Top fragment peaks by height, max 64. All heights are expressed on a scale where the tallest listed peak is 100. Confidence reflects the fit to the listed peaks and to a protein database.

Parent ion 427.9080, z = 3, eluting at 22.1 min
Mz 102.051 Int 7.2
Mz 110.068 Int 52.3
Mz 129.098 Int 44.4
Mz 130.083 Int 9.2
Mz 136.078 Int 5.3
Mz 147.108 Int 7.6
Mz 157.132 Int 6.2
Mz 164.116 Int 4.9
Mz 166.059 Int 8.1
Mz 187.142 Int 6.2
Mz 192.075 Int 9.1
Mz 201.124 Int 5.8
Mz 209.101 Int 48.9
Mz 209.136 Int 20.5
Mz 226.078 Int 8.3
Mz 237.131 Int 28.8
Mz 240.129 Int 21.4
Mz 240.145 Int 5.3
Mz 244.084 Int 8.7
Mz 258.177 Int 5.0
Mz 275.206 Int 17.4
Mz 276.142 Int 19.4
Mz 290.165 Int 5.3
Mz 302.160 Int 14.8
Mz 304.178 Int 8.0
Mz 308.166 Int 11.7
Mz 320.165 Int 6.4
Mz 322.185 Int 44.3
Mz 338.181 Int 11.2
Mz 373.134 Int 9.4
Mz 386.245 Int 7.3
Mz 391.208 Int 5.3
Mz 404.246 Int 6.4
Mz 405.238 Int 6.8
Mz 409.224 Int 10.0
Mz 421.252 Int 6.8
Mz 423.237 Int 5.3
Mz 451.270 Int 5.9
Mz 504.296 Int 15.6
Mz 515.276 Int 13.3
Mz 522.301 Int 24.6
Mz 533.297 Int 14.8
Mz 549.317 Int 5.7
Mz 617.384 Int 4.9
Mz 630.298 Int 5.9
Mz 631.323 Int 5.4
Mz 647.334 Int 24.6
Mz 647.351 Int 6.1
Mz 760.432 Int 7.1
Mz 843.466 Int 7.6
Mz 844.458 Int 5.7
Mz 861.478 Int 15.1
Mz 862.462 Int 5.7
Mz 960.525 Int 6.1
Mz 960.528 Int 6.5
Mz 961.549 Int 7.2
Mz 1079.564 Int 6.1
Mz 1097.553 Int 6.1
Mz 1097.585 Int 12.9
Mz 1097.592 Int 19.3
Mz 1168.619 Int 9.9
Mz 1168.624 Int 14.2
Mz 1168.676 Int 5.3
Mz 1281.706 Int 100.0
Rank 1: IAHVTLNEEKK - near certain
Formula: C56H96N16O18
Calculated mass: 1280.7089 Da
Mass error: -5.2 ppm
Intensity explained: 52%
Protein: Meprin A subunit alpha (Mep1a, P28825)
Organism: Mus musculus
Observed mass: 1280.702 Da
Stretches of unproven order: none
Assignments: {"110.068": "imm(H)", "130.083": "y(1)-17", "157.132": "a(2)", "258.177": "y(2)-17", "275.206": "y(2)", "304.178": "b(3)-18", "322.185": "b(3)", "338.181": "internal HVT", "373.134": "internal NEE", "404.246": "y(3)", "421.252": "b(4)", "504.296": "b(5)-18", "515.276": "y(4)-18", "522.301": "b(5)", "533.297": "y(4)", "617.384": "b(6)-18", "630.298": "y(5)-17", "647.334": "y(5)", "843.466": "y(7)-18", "861.478": "y(7)", "960.528": "y(8)", "1079.564": "y(9)-18", "1097.592": "y(9)", "1168.624": "y(10)", "1281.706": "prec"}

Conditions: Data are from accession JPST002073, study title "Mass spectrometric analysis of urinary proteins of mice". The sample originates from Mus musculus. Sample details: material: urine. The enzyme used for digestion was trypsin. MS instrument: TripleTOF 5600.